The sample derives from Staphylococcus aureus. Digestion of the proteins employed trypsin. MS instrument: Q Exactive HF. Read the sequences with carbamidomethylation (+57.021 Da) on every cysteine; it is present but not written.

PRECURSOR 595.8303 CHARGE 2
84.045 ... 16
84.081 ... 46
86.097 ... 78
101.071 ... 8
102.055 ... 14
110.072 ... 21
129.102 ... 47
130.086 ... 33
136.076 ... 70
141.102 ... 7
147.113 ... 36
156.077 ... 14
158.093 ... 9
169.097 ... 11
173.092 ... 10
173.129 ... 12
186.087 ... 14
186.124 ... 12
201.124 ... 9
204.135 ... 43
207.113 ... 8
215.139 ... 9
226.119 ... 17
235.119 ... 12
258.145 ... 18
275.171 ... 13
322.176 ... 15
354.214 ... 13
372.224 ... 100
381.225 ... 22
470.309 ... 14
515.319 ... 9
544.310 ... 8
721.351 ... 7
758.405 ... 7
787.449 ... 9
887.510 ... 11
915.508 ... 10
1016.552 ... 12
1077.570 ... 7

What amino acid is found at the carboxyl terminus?
Lysine [K].

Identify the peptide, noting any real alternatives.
{"ISLRPYGQEK": "99%"}

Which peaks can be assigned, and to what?
imm E-H2O: 84.045
imm K-NH3: 84.081
imm L/I: 86.097
imm Q: 101.071
imm E: 102.055
y1-H2O: 129.102
y1-NH3: 130.086
imm Y: 136.076
y1: 147.113
a2: 173.129
b2: 201.124
y2-H2O: 258.145
b4: 470.309
y6: 721.351
b7: 787.449
a8: 887.510
b8: 915.508
y9: 1077.570

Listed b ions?
b2, b4, b7 and b8.